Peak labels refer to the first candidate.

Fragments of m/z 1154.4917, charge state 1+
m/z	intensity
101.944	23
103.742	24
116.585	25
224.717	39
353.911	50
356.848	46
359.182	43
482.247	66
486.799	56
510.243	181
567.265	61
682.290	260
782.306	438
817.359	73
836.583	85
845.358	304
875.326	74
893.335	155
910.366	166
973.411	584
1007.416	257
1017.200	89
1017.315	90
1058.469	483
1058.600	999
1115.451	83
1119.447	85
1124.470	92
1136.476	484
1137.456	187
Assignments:
a4	482.247
b4	510.243
b5	567.265
b6	682.290
y6	782.306
a7	817.359
b7	845.358
y7-NH3	893.335
y7	910.366
b8	973.411
y8	1007.416
prec-H2O	1136.476
prec-NH3	1137.456
Proposed peptide: FPQHGDYQY (confidence 0.99)
Mods: none
Elemental formula: C54H67N13O16
Monoisotopic mass: 1153.4829 Da
Precursor mass error: +1.3 ppm
Matched intensity: 57%
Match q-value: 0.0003
Source protein: Solute carrier family 35 member E1 (SLC35E1, Q96K37)
Residues: 374-382

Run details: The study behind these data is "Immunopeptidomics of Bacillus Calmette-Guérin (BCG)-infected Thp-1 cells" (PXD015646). Keep in mind that nobody digested this sample with a protease before measuring it. Acquisition was done on Orbitrap Fusion Lumos.